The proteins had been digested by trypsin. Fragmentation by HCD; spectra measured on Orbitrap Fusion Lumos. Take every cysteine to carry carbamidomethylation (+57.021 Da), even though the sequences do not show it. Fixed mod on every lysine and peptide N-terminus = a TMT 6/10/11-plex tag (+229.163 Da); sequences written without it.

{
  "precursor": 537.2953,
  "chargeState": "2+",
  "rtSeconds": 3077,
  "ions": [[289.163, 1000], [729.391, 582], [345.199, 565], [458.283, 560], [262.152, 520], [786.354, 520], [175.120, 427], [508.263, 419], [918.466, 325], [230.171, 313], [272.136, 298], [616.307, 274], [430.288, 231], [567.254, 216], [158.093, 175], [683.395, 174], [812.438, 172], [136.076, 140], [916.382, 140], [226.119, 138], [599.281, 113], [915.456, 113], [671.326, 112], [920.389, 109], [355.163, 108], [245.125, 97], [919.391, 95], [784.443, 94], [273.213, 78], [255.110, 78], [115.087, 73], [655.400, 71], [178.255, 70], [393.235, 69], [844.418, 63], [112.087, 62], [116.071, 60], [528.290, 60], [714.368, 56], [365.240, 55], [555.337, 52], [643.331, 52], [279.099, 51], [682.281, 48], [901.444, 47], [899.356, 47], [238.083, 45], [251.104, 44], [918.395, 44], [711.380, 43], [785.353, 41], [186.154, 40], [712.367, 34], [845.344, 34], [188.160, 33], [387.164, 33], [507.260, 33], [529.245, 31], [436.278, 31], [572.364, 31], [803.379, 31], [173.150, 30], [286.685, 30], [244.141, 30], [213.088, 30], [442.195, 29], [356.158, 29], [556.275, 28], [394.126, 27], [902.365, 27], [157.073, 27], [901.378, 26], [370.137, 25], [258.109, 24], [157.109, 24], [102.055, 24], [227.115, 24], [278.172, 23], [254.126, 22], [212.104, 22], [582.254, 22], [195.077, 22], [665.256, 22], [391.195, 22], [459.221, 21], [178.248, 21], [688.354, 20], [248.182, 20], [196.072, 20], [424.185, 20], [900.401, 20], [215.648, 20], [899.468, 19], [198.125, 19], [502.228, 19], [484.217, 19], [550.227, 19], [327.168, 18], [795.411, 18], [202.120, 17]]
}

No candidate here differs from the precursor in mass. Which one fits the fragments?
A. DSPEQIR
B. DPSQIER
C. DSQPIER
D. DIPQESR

D, that is, DIPQESR.

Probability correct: 99%
Assignments: 729.391 y6; 345.199 b1; 458.283 b2; 262.152 y2; 175.120 y1; 230.171 intact tag; 616.307 y5; 430.288 a2; 158.093 y1-17; 683.395 b4; 812.438 b5; 599.281 y5-17; 355.163 internal PQE; 245.125 y2-17; 784.443 a5; 655.400 a4; 112.087 imm. R-17; 528.290 prec-18(2+); 555.337 b3; 711.380 y6-18; 712.367 y6-17; 244.141 y2-18; 442.195 internal PQES; 157.109 y1-18; 102.055 imm. E; 391.195 y3; 899.468 b6; 502.228 y4-17; 795.411 b5-17